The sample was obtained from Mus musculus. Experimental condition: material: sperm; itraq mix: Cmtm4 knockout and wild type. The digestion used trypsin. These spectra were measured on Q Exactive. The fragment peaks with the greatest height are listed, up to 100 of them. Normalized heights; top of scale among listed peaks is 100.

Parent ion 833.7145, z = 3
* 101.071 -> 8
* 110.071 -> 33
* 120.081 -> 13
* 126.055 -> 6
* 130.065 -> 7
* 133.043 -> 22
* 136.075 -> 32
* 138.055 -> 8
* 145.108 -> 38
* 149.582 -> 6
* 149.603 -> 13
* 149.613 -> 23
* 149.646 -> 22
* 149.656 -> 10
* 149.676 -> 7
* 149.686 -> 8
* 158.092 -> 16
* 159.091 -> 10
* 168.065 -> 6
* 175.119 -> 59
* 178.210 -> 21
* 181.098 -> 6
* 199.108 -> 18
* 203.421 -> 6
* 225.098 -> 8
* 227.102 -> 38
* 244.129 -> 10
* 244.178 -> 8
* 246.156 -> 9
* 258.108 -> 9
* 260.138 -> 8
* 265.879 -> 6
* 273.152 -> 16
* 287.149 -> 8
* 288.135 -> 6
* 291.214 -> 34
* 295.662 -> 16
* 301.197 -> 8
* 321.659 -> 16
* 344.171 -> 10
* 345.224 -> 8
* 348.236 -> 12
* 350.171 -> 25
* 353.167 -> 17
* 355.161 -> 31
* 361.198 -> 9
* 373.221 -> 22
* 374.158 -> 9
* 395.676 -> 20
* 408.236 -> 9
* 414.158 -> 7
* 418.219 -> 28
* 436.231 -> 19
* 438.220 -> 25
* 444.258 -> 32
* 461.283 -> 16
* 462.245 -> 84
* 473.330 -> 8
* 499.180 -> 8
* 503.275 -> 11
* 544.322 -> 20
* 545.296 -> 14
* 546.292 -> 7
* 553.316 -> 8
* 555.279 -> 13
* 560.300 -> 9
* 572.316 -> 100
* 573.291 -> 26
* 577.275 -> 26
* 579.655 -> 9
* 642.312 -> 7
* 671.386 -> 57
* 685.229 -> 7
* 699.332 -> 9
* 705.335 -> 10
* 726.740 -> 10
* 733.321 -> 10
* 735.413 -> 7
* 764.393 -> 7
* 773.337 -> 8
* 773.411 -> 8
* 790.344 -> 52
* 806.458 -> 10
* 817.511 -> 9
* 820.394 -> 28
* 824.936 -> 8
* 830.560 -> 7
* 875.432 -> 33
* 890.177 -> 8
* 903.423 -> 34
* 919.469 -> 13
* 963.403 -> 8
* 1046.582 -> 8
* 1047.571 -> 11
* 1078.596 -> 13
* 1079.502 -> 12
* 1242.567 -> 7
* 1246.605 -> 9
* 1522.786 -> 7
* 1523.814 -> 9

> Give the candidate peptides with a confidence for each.
(itraq4)-FGSHC(cam)GIPEQYC(cam)VSGVN(deam)TWR
How sure: 0.99

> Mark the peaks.
462.245 [y3] | 175.119 [y1] | 790.344 [b6] | 145.108 [intact tag] | 903.423 [b7] | 875.432 [a7] | 110.071 [immonium H] | 136.075 [immonium Y] | 355.161 [int(PEQ)] | 418.219 [b3-H2O] | 820.394 [y7] | 573.291 [b4] | 577.275 [y4] | 133.043 [immonium C(cam)] | 395.676 [b6²⁺] | 436.231 [b3] | 158.092 [y1-NH3] | 545.296 [a4] | 120.081 [immonium F] | 555.279 [b4-H2O] | 919.469 [y8] | 1079.502 [y9] | 159.091 [immonium W] | 244.129 [int(VSG)] | 344.171 [y2-NH3] | 733.321 [b5] | 361.198 [y2] | 408.236 [a3] | 287.149 [b4²⁺] | 101.071 [immonium Q] | 1242.567 [y10]

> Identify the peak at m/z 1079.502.
At m/z 1079.502 the ion is y9, which denotes the last 9 residues (CVSGVNTWR), charge 1+.